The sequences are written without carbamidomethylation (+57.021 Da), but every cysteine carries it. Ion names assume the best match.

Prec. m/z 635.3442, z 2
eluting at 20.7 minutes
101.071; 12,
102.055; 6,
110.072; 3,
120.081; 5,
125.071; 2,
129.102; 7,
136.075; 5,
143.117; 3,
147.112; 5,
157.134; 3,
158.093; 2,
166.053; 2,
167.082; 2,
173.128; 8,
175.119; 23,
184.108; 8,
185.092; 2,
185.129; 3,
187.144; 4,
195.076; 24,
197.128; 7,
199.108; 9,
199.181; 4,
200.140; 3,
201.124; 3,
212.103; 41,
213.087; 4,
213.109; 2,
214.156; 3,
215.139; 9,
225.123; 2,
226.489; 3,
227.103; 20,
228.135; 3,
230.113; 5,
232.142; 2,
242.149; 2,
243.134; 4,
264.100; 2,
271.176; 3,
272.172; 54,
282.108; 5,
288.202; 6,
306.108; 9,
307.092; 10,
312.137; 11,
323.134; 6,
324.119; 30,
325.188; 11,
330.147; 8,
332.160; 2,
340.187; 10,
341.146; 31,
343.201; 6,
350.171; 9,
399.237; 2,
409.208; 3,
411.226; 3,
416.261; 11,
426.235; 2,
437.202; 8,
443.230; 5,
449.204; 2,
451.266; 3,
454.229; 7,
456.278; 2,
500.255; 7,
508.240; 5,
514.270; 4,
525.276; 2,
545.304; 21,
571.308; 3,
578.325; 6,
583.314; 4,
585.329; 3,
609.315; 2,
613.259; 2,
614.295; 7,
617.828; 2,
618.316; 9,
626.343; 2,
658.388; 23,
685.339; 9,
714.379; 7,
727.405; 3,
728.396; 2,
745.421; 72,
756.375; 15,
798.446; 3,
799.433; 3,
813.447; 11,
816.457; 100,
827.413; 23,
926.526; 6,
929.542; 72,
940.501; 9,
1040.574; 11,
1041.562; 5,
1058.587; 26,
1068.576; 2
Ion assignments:
175.119 y1 +R
288.202 y2 +I
416.261 y3 +Q
545.304 y4 +E
658.388 y5 +L
745.421 y6 +S
816.457 y7 +A
929.542 y8 +L
1058.587 y9 +E
578.325 y10^2+ +P
212.103 b2 +NP
341.146 b3 +E
454.229 b4 +L
158.093 y1-NH3
271.176 y2-NH3
399.237 y3-NH3
727.405 y6-H2O
728.396 y6-NH3
798.446 y7-H2O
799.433 y7-NH3
1040.574 y9-H2O
1041.562 y9-NH3
195.076 b2-NH3
323.134 b3-H2O
324.119 b3-NH3
437.202 b4-NH3
508.240 b5-NH3
184.108 a2
426.235 a4
626.343 precursor-H2O^2+
157.134 LA-CO internal
173.128 SL-CO internal
185.129 LA internal
199.108 PE-CO internal
201.124 SL internal
214.156 QI-CO internal
215.139 EL-CO internal
225.123 EL-H2O internal
227.103 PE internal
242.149 QI internal
243.134 EL internal
340.187 PEL internal
411.226 PELA internal
101.071 immonium Q
102.055 immonium E
213.109 b2 13C
Candidate peptides:
  NPELASLEQIR (99%)
Mass error: +1.1 ppm; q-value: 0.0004; Source protein: Chromatin structure-remodeling complex protein RSC3 (RSC3, Q06639); Precursor neutral mass: 1268.674 Da; Order taken from the database: none

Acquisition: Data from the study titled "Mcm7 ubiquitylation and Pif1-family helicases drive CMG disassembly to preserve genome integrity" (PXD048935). Species of origin: Saccharomyces cerevisiae. Conditions of this sample: strain: W303 background; material: cell extract immunoprecipitate; time: mid S-phase; extract: IgG immunoprecipitation, gel lane cut into 40 slices. The digest was prepared with trypsin. For these measurements the instrument was Orbitrap Exploris 480.